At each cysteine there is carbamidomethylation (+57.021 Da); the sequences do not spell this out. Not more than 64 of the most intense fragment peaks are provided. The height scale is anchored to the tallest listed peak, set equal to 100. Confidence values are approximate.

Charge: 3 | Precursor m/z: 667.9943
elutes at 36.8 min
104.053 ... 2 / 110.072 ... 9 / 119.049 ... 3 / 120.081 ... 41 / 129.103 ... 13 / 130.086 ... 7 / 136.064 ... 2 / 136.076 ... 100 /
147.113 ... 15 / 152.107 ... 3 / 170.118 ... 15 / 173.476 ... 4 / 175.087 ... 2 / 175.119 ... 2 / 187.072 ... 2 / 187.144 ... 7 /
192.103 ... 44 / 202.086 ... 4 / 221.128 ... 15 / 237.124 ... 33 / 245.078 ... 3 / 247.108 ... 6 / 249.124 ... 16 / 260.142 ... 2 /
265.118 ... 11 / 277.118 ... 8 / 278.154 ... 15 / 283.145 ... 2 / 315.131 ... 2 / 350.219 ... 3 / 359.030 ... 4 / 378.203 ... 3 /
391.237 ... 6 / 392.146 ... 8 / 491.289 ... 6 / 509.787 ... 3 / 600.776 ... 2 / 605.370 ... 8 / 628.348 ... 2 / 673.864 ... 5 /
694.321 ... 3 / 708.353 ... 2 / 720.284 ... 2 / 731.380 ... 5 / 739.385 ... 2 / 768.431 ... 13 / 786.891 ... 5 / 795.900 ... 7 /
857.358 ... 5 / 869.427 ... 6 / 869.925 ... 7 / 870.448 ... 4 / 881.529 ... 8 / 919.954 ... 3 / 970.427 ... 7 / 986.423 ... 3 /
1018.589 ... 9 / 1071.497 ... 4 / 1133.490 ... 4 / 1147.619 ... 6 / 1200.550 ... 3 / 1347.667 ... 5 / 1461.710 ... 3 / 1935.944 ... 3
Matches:
* YTFEDAQEHIYK[hydroxyisobutyryl]LMK 0.90
Modified residues: hydroxyisobutyrylation on K12
Molecular formula: C92H136N20O28S
Theoretical neutral mass: 2000.9554 Da
Bond coverage: 13 of 14
Precursor neutral mass: 2000.961 Da
Order not shown by the fragments: A6-Q7
Assignments:
104.053,M immonium
110.072,H immonium
120.081,F immonium
129.103,y1-H2O
130.086,y1-NH3
136.076,Y immonium
147.113,y1
187.072,int(DA)
221.128,int(TF-CO)
237.124,a2
245.078,int(ED)
247.108,b2-H2O
249.124,int(TF)
260.142,y2-H2O
265.118,b2
277.118,int(FE)
278.154,y2
315.131,int(DAQ)
378.203,int(YK[hydroxyisobutyryl])
391.237,y3
392.146,int(FED)
491.289,int(IYK[hydroxyisobutyryl])
509.787,y7++
605.370,y4
628.348,int(HIYK[hydroxyisobutyryl])
673.864,y10++
731.380,y11++
768.431,y5
786.891,y12-H2O++
795.900,y12++
869.427,y13++
869.925,y13++ M+1
881.529,y6
919.954,y14++
1018.589,y7
1147.619,y8

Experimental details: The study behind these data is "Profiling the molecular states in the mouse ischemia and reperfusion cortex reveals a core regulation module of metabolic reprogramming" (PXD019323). Organism: Mus musculus. Proteins were cut into peptides with trypsin. Setup: Q Exactive Plus, HCD.